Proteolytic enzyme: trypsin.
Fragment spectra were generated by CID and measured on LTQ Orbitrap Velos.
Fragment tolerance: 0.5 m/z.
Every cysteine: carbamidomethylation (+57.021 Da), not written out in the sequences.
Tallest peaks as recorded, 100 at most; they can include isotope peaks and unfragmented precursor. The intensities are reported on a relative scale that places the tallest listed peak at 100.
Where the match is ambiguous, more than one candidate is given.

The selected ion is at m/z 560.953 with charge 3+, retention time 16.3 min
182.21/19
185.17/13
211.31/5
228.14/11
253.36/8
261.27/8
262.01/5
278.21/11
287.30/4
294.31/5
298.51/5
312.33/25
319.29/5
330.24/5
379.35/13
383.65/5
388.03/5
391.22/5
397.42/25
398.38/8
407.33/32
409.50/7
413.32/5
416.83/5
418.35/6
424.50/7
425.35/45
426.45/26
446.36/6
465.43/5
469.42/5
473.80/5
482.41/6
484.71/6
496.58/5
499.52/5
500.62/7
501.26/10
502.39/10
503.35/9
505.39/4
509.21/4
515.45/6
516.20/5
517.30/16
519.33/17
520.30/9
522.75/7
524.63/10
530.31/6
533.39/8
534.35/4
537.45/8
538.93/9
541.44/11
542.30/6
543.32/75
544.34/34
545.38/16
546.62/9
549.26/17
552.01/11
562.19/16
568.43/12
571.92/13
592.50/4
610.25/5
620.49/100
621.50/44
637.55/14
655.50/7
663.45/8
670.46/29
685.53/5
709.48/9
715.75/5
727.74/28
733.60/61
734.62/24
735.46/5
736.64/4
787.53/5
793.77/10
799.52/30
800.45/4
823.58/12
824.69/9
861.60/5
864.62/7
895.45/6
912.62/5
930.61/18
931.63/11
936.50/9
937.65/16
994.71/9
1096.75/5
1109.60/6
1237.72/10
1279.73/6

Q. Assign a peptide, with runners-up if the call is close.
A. QVTLPVLMEDENHR
Est. probability: 99%
Other candidates: nothing close

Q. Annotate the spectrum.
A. 211.31 b2-NH3, 294.31 y2-H2O, 312.33 y2, 424.50 b4-H2O, 425.35 b4-NH3, 537.45 y4-H2O, 571.92 y9 2+, 620.49 y10 2+, 670.46 y5, 685.53 b12 2+, 727.74 y12 2+, 733.60 b7-H2O, 734.62 b7-H2O M+1, 799.52 y6, 800.45 y6 M+1, 864.62 b8-H2O, 930.61 y7, 931.63 y7 M+1, 994.71 b9-NH3

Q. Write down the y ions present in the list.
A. y2, y5, y6, y7, y9, y10 and y12.

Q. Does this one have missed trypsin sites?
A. No.

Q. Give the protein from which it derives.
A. Constitutive coactivator of PPAR-gamma-like protein 1 (A0A8R2DP16), residues 464 to 477 (shared; other genes: 1).

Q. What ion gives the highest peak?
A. The ion y10 2+ gives the peak at m/z 620.49; it corresponds to the last 10 residues (PVLMEDENHR), charge 2+.